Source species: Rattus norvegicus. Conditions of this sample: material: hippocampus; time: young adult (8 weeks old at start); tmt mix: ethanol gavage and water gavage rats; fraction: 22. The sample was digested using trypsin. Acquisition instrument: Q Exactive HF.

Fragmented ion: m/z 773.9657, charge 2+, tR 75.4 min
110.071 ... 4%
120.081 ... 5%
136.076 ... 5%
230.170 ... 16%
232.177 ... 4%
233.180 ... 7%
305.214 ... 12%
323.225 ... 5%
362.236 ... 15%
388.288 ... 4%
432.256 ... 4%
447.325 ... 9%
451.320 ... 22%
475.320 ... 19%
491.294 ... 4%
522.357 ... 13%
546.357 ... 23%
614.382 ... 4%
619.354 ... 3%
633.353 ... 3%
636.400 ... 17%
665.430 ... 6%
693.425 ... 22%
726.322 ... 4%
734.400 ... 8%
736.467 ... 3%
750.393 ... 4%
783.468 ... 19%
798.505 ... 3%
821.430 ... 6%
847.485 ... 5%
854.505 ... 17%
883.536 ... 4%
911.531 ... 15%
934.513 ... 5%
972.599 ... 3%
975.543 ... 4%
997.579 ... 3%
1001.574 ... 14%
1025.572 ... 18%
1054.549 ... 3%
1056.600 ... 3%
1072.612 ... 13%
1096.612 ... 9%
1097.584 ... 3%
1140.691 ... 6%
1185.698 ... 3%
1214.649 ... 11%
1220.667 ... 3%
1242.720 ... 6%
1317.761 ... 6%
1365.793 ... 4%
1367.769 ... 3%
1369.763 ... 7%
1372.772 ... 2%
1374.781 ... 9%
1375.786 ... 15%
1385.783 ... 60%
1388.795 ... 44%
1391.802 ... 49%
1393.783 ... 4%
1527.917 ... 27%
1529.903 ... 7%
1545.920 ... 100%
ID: (tmtpro)-GIAFAFNAK(tmtpro), 99%
Modified residues: a TMTpro tag on the N-terminus and a TMTpro tag on K9
Elemental formula: C61[13C]14H117N13[15N]4O17
Theoretical neutral mass: 1545.9164 Da
Mass error: +0.3 ppm
Explained intensity: 37%
Cleavages seen: 8 of 8
Source protein: Exportin 7 (Xpo7, F1LQM9)
Protein positions: 729-737
Protein's organism: Rattus norvegicus
Neutral mass: 1545.917 Da
Order taken from the database: none
Peak labels: 120.081 (imm(F)), 305.214 (cleaved tag), 362.236 (b(1)), 447.325 (a(2)), 451.320 (y(1)), 475.320 (b(2)), 522.357 (y(2)), 546.357 (b(3)), 636.400 (y(3)), 665.430 (a(4)), 693.425 (b(4)), 783.468 (y(4)), 854.505 (y(5)), 883.536 (a(6)), 911.531 (b(6)), 997.579 (a(7)), 1001.574 (y(6)), 1025.572 (b(7)), 1072.612 (y(7)), 1096.612 (b(8)), 1185.698 (y(8))